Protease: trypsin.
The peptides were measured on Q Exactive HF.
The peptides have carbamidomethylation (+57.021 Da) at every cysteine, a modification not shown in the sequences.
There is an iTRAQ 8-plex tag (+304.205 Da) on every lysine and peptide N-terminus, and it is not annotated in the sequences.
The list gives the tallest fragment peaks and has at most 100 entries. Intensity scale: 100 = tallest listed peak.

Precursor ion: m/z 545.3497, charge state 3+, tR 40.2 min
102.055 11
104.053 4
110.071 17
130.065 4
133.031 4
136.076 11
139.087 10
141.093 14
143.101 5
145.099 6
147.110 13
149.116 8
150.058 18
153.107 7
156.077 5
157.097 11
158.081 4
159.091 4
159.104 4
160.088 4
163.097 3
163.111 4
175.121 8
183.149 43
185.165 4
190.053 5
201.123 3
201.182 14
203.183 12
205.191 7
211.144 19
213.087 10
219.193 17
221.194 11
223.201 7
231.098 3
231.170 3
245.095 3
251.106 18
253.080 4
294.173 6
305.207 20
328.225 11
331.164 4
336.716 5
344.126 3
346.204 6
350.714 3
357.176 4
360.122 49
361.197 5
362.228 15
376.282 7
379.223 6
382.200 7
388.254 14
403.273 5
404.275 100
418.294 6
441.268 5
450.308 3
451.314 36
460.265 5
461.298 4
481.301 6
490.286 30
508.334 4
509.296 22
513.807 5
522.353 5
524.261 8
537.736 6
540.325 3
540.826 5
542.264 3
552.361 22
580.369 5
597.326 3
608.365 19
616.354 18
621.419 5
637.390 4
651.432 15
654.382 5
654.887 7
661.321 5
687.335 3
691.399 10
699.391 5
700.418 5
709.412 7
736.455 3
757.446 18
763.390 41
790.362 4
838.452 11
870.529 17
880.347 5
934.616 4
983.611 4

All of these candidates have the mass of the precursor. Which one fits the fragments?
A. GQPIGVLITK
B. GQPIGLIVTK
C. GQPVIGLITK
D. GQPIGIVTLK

(B)

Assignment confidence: very strong
Explained peaks: tag ion (305.207), b1 (362.228), y1 (451.314), b2 (490.286), y2 (552.361), y3 (651.432), b4 (700.418), b5 (757.446), b6 (870.529), y6 (934.616), b7 (983.611)